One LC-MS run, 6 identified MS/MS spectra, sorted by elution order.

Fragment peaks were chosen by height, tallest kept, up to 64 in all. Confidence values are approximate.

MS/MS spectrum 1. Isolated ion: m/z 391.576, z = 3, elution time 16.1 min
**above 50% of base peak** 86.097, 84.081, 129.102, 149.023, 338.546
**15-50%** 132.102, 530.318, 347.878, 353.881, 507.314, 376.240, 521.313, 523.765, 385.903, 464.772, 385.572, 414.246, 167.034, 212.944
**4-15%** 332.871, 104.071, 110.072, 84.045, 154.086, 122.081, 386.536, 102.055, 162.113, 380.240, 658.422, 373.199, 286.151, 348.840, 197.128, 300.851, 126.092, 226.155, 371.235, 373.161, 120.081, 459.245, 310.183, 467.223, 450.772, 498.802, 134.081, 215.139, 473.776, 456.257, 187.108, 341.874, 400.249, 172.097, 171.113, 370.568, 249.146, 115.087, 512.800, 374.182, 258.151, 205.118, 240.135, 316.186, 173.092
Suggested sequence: REKTKRELL
Match confidence: firm
Fragment assignments: 132.102 y1 +L; 658.422 y5; 380.240 y6++ +T; 286.151 b2 +RE; 414.246 b3 +K; 258.151 b4++ +T; 400.249 b6++ +KR; 464.772 b7++ +E; 521.313 b8++ +L; 371.235 y6-H2O++; 249.146 b4-H2O++; 456.257 b7-NH3++; 512.800 b8-NH3++; 385.572 parent-H2O+++; 385.903 parent-NH3+++; 84.045 Imm-E-H2O; 84.081 Imm-K-NH3; 86.097 Imm-L/I; 102.055 Imm-E

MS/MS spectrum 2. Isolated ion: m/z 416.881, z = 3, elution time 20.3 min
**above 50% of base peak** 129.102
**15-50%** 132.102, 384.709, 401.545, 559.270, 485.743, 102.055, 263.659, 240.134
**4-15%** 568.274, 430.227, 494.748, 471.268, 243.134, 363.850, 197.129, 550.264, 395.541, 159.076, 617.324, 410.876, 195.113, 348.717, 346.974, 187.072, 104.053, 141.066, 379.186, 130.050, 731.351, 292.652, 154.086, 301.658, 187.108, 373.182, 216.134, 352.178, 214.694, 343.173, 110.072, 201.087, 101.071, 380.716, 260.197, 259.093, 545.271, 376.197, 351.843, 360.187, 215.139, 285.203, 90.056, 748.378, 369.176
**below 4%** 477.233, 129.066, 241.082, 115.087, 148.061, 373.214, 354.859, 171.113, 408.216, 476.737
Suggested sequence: GERKMEKEEL
Match confidence: firm
Fragment assignments: 132.102 y1 +L; 354.859 y8+++; 187.072 b2 +GE; 343.173 b3 +R; 471.268 b4 +K; 301.658 b5++ +M; 731.351 b6 +E; 430.227 b7++ +K; 494.748 b8++ +E; 559.270 b9++ +E; 243.134 y2-H2O; 292.652 b5-H2O++; 485.743 b8-H2O++; 550.264 b9-H2O++; 159.076 a2; 410.876 parent-H2O+++; 102.055 Imm-E; 104.053 Imm-M

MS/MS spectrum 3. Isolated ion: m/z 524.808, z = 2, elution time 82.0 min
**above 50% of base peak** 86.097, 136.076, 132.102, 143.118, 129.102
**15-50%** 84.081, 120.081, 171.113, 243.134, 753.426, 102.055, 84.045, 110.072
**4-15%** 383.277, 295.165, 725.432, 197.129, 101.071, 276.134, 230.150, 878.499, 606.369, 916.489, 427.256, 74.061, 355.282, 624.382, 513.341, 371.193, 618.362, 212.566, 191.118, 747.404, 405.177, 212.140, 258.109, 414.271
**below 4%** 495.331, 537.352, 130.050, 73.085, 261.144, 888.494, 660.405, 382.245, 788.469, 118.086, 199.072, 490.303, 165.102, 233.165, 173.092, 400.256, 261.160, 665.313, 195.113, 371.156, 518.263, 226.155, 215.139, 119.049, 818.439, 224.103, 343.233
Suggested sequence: VATKIFQEL
Match confidence: firm
Fragment assignments: 132.102 y1 +L; 261.144 y2 +E; 878.499 y7; 171.113 b2 +VA; 400.256 b4 +TK; 513.341 b5 +I; 660.405 b6 +F; 788.469 b7 +Q; 243.134 y2-H2O; 371.193 y3-H2O; 518.263 y4-H2O; 382.245 b4-H2O; 495.331 b5-H2O; 143.118 a2; 173.092 AT internal; 212.140 TK-H2O internal; 230.150 TK internal; 233.165 IF-CO internal; 258.109 QE internal; 261.160 IF internal; 276.134 FQ internal; 343.233 TKI internal; 405.177 FQE internal; 414.271 ATKI internal; 490.303 TKIF internal; 74.061 Imm-T; 84.045 Imm-E-H2O; 84.081 Imm-K-NH3; 86.097 Imm-L/I; 101.071 Imm-Q; 102.055 Imm-E; 120.081 Imm-F

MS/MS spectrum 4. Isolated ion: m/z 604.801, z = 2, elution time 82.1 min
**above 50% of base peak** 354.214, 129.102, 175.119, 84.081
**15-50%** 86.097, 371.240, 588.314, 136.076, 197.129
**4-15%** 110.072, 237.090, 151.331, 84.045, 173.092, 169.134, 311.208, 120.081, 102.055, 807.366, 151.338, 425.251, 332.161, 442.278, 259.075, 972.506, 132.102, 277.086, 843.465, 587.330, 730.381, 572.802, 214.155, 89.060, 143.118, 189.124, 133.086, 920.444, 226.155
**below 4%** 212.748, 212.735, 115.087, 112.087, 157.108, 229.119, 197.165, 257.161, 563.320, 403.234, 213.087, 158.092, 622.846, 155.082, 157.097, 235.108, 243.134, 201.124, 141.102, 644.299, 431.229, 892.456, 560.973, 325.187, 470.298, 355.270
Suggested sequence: KLLDMELEM[+15.9949]A
Match confidence: good
Fragment assignments: 237.090 y2 +M[+15.9949]A; 355.270 b3 +KLL; 470.298 b4 +D; 730.381 b6 +ME; 843.465 b7 +L; 972.506 b8 +E; 173.092 y2-CH4SO; 572.802 parent-CH4SO++; 84.045 Imm-E-H2O; 84.081 Imm-K-NH3; 86.097 Imm-L/I; 102.055 Imm-E

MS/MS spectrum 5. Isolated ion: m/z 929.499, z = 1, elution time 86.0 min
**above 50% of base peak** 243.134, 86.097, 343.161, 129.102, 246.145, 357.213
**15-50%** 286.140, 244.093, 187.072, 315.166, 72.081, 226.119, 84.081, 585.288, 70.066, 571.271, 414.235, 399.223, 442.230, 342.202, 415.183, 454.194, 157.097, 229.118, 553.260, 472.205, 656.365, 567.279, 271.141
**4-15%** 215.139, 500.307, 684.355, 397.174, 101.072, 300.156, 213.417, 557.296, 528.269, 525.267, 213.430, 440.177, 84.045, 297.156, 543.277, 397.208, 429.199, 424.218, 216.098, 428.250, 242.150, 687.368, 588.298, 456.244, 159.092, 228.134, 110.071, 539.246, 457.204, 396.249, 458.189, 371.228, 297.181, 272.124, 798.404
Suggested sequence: IEVGEGVNL
Match confidence: firm
Fragment assignments: 246.145 y2 +NL; 588.298 y6; 687.368 y7 +V; 243.134 b2 +IE; 342.202 b3 +V; 399.223 b4 +G; 528.269 b5 +E; 585.288 b6 +G; 684.355 b7 +V; 798.404 b8 +N; 228.134 y2-H2O; 571.271 y6-NH3; 567.279 b6-H2O; 215.139 a2; 371.228 a4; 557.296 a6; 656.365 a7; 244.093 GEG internal; 271.141 GVN internal; 286.140 EVG internal; 343.161 VGEG internal; 415.183 EVGE internal; 72.081 Imm-V; 84.045 Imm-E-H2O; 86.097 Imm-L/I

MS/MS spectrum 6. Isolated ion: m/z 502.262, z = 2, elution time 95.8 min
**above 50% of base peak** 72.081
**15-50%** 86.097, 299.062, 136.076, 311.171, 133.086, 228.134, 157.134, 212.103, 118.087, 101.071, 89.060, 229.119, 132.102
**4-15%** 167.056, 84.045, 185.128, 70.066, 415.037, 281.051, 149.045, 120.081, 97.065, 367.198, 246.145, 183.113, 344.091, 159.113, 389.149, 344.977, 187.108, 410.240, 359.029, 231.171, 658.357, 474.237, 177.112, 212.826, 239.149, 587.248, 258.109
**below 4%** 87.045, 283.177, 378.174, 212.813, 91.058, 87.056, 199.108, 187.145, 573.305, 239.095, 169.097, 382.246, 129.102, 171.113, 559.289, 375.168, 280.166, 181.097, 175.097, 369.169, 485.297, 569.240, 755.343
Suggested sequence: QEMPTVSVL
Match confidence: good
Fragment assignments: 132.102 y1 +L; 231.171 y2 +V; 258.109 b2 +QE; 389.149 b3 +M; 587.248 b5 +PT; 569.240 b5-H2O; 755.343 b7-H2O; 101.071 a1; 70.066 Imm-P; 72.081 Imm-V; 84.045 Imm-E-H2O; 86.097 Imm-L/I

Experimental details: Sample species: Homo sapiens. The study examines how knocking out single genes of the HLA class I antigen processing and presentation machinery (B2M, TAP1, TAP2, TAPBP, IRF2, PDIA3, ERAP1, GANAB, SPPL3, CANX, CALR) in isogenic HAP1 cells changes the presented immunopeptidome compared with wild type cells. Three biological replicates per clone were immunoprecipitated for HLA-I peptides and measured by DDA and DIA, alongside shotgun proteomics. Sample conditions: strain: HAP1; material: cultured cells; extract: HLA class I immunopeptides (W6/32 immunoprecipitation). Protease treatment was omitted before the peptides were measured. The measurements used Q Exactive HF as the mass spectrometer and HCD for fragmentation.